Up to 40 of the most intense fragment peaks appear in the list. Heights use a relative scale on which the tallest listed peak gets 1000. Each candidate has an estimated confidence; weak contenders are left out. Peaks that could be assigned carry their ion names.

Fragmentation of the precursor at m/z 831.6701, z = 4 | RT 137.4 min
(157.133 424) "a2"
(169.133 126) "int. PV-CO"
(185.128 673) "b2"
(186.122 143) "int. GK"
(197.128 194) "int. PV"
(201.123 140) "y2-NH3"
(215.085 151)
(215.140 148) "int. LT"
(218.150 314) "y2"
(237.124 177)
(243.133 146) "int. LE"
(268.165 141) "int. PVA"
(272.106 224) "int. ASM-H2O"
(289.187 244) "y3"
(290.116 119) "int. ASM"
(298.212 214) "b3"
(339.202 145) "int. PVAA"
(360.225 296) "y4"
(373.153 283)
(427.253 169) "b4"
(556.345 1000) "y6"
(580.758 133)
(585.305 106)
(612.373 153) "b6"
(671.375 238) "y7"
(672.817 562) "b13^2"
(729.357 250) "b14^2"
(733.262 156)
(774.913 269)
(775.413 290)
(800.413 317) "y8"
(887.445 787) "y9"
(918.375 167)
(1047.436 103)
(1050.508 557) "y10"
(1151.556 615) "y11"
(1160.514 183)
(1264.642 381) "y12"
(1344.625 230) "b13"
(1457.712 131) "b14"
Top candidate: IALEGKPC[+57.0215]ASMADLLTGMTVLTYSEDPVAAAK (99%)
Theoretical neutral mass: 3322.6499 Da; Mass error: +0.4 ppm; Bonds covered: 16 of 31; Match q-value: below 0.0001; Protein match: Large ribosomal subunit protein uL10 (rplJ, Q5LMQ3); Protein's organism: Ruegeria pomeroyi; Observed mass: 3322.651 Da; Order not fixed by the main ion series: I1-A2, G5-K6, P7-D13, L15-V20, P27-V28, A31-K32

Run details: Species in the dataset: Alteromonas macleodii and Ruegeria pomeroyi DSS-3. Peptides were generated by digestion with trypsin. The peptides were measured on Orbitrap Fusion.